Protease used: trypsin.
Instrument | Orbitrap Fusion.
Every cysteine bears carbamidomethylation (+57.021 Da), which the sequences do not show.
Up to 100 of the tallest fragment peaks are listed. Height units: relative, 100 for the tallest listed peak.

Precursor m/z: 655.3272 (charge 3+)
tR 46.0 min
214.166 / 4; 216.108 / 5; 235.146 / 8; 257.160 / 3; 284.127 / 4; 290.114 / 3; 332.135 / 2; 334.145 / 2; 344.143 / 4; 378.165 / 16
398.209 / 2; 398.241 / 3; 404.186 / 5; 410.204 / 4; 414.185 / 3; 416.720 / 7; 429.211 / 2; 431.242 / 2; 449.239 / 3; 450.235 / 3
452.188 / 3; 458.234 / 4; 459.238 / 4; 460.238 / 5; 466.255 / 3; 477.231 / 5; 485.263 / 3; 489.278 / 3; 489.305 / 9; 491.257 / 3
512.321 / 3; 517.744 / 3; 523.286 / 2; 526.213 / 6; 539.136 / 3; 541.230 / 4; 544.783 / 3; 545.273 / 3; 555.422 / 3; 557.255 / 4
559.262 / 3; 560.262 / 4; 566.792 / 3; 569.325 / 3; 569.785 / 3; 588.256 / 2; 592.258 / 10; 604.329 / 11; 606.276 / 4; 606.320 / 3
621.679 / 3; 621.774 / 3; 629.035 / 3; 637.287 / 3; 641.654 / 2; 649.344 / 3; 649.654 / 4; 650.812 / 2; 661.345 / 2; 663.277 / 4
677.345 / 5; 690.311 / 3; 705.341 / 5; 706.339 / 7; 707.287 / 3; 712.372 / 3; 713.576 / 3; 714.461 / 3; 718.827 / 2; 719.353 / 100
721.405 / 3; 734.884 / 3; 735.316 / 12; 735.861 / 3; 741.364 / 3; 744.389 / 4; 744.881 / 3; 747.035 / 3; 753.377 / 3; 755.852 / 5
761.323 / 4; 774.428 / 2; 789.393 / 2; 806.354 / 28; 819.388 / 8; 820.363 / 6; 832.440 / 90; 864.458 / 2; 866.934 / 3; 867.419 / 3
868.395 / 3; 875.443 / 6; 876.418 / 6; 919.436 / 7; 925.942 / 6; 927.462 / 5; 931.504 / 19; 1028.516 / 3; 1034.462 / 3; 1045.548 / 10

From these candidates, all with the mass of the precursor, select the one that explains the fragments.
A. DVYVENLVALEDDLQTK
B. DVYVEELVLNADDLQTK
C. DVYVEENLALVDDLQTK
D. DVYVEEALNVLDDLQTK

D

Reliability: probable, 90%
Matched peaks: [(344.143, "LDD internal"), (378.165, "b_3"), (398.241, "ALNV internal"), (416.720, "y_7^2"), (449.239, "a_4"), (466.255, "y_8^2"), (477.231, "b_4"), (489.305, "y_4"), (523.286, "y_9^2"), (588.256, "b_5-H2O"), (604.329, "y_5"), (606.276, "b_5"), (649.654, "p-NH3^3"), (719.353, "y_6"), (735.316, "b_6"), (735.861, "y_13-NH3^2"), (744.389, "y_13^2"), (806.354, "b_7"), (832.440, "y_7"), (866.934, "y_15-NH3^2"), (875.443, "y_15^2"), (919.436, "b_8"), (931.504, "y_8"), (1028.516, "y_9-NH3"), (1045.548, "y_9")]